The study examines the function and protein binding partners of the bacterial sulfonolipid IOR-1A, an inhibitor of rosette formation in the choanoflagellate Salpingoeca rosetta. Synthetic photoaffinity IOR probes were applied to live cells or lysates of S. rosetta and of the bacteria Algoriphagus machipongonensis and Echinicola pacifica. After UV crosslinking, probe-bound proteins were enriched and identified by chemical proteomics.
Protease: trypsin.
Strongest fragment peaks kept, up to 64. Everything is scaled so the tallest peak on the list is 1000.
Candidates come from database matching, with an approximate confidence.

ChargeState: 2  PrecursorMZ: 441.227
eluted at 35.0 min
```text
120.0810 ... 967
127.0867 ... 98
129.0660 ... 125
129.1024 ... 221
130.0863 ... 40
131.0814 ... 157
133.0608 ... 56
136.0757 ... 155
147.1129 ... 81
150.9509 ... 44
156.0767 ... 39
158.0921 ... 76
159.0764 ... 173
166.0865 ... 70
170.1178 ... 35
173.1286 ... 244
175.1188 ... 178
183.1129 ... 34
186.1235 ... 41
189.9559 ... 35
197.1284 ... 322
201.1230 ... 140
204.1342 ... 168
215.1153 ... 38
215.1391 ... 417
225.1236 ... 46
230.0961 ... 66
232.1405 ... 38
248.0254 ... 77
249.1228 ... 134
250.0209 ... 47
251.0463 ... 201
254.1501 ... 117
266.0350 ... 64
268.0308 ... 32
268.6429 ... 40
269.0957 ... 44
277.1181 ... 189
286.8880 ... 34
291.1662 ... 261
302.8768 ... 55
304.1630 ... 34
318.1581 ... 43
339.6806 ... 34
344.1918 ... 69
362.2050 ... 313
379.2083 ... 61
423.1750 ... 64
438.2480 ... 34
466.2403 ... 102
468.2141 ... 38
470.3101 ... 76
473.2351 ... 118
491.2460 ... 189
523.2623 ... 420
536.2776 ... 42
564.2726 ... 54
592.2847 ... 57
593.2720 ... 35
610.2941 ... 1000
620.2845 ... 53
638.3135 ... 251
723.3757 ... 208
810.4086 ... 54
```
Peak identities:
y(1) +R	175.1188
y(2) +G	232.1405
y(3) +F	379.2083
y(4) +S	466.2403
y(5) +G	523.2623
y(6) +S	610.2941
y(7) +L	723.3757
y(8) +S	810.4086
b(2) +AS	159.0764
y(1)-NH3	158.0921
y(2)-NH3	215.1153
y(6)-H2O	592.2847
y(6)-NH3	593.2720
b(3)-H2O	254.1501
a(2)	131.0814
internal SL-CO	173.1286
internal SL-H2O	183.1129
internal SL	201.1230
imm. F	120.0810
Top candidate: ASLSGSFGR
Match confidence: 99%
Lower-ranked matches: nothing close
Formula: C37H60N12O13; Share of listed intensity explained: 47%; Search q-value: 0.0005; Species: Echinicola pacifica; Stretches of unproven order: none